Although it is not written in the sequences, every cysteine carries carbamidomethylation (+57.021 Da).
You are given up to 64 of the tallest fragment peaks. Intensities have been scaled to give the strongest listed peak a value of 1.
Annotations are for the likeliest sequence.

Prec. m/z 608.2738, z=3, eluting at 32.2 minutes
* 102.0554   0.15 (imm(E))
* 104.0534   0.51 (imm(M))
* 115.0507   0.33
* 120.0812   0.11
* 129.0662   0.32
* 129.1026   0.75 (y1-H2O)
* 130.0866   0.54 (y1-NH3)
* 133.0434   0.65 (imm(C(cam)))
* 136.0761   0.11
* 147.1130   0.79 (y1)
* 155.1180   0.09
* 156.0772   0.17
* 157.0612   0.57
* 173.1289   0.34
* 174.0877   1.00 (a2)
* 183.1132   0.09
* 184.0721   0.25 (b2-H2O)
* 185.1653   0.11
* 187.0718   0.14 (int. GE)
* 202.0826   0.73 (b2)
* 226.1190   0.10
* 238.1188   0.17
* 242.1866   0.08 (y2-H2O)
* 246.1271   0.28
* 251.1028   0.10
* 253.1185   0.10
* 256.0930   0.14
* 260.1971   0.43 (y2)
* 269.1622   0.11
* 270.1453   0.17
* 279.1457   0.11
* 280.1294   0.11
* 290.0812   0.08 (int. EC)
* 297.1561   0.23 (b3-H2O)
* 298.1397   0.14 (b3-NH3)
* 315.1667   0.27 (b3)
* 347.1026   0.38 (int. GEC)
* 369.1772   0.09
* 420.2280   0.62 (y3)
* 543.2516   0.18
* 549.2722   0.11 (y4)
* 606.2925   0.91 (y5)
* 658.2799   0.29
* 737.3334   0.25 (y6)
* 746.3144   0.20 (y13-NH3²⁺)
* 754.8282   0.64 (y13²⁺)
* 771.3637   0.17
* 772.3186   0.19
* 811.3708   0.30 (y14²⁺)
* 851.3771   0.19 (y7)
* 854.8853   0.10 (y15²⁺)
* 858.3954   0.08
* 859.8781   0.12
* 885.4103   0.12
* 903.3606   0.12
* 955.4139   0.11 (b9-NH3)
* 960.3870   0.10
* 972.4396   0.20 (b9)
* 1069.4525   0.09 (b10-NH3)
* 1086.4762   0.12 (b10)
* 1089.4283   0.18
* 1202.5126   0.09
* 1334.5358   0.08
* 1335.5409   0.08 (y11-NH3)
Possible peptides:
* NSLGVRDDDNMGECLK [0.99]
PTMs: only the fixed ones | Elemental formula: C71H119N23O29S2 | Intensity explained: 67% | Bonds covered: 10 of 15 | Measured neutral mass: 1821.800 Da | Order taken from the database: G4-D9

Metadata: Sample from Mus musculus. Sample conditions: fraction: SAX fraction pH 3. Protein cleavage by trypsin. Fragmented by HCD.